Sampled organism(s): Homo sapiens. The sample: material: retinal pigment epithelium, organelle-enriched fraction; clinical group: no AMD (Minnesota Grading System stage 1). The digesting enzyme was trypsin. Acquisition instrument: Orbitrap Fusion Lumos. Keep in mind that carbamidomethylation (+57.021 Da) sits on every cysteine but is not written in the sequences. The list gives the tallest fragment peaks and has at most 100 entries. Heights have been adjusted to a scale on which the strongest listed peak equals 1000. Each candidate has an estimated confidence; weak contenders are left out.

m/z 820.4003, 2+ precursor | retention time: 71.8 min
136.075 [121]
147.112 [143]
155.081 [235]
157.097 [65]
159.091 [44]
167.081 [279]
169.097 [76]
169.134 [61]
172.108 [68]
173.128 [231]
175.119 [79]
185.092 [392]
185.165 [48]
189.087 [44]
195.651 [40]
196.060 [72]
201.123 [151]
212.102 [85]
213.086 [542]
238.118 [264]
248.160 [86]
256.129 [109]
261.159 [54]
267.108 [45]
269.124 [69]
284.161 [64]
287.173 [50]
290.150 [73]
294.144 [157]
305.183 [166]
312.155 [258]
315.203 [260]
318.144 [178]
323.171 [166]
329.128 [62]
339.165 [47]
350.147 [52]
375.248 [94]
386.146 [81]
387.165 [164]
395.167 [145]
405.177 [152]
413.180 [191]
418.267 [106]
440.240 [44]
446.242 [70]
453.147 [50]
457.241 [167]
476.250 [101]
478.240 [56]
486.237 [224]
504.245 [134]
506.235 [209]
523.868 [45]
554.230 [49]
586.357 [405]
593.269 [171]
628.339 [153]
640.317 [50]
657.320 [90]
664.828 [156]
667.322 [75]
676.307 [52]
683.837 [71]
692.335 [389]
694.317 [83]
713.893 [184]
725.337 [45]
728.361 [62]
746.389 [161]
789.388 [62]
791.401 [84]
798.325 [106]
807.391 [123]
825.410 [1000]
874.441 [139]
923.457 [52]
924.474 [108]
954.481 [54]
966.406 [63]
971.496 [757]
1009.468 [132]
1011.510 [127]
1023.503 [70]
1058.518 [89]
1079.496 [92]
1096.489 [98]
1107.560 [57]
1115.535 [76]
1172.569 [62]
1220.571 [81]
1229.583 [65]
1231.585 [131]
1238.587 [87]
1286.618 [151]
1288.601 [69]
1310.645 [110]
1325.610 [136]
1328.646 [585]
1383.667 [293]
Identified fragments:
457.24: y4
657.32: y6 +AE
728.36: y7 +A
825.41: y8 +P
924.47: y9 +V
1011.51: y10 +S
1231.59: y12 +GY
1328.65: y13 +P
664.83: y13++
213.09: b2 +DP
312.16: b3 +V
1310.65: y13-H2O
294.14: b3-H2O
185.09: a2
284.16: a3
318.14: int(PGY)
405.18: int(PGYS)
504.25: int(PGYSV)
506.24: int(PAAEH)
593.27: int(PAAEHS)
136.08: immonium Y
Ranking:
1. DPVPGYSVPAAEHSTI	99%
Modified residues: none; Explained intensity: 35%; Backbone bonds with an ion: 9 of 15; Protein match: Nicotinamide phosphoribosyltransferase (NAMPT, P43490); Species: Homo sapiens; Neutral mass: 1638.786 Da; Termini: one end was not made by the enzyme; Order not fixed by the main ion series: D1-P2, G5-Y6, A11-E12, H13-I16